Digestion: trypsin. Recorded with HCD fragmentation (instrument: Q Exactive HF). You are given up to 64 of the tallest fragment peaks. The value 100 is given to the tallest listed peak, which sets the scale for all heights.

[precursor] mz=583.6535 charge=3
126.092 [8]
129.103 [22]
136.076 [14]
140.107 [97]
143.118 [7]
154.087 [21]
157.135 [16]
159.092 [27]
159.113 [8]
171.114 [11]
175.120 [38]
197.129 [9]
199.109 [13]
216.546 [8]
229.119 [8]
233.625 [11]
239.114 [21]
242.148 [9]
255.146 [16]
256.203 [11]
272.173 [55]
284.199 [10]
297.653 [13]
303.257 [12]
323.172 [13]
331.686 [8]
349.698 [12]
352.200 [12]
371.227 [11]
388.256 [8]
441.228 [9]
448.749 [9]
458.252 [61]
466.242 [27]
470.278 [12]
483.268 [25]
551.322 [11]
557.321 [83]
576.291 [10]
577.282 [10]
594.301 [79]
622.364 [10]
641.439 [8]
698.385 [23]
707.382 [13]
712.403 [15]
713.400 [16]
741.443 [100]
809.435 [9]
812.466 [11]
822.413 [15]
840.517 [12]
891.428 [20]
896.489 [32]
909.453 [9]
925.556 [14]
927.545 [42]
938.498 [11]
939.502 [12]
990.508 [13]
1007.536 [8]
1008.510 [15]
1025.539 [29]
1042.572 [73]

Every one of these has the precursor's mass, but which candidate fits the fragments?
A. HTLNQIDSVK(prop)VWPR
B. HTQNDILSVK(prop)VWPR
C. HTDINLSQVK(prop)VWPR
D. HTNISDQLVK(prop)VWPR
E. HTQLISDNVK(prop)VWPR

Answer: A, HTLNQIDSVK(prop)VWPR.

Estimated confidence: 90%
Labelled peaks:
m/z 159.092: W immonium
m/z 175.120: y(1)
m/z 229.119: internal ID
m/z 233.625: b(4)^2
m/z 239.114: b(2)
m/z 242.148: internal QI
m/z 255.146: y(2)-NH3
m/z 256.203: internal VK(prop)-CO
m/z 272.173: y(2)
m/z 284.199: internal VK(prop)
m/z 297.653: b(5)^2
m/z 352.200: b(3)
m/z 371.227: y(5)^2
m/z 441.228: y(3)-NH3
m/z 458.252: y(3)
m/z 466.242: b(4)
m/z 470.278: internal K(prop)VW
m/z 557.321: y(4)
m/z 576.291: b(5)-H2O
m/z 577.282: b(5)-NH3
m/z 594.301: b(5)
m/z 707.382: b(6)
m/z 741.443: y(5)
m/z 822.413: b(7)
m/z 840.517: y(6)
m/z 891.428: b(8)-H2O
m/z 909.453: b(8)
m/z 927.545: y(7)
m/z 990.508: b(9)-H2O
m/z 1008.510: b(9)
m/z 1025.539: y(8)-NH3
m/z 1042.572: y(8)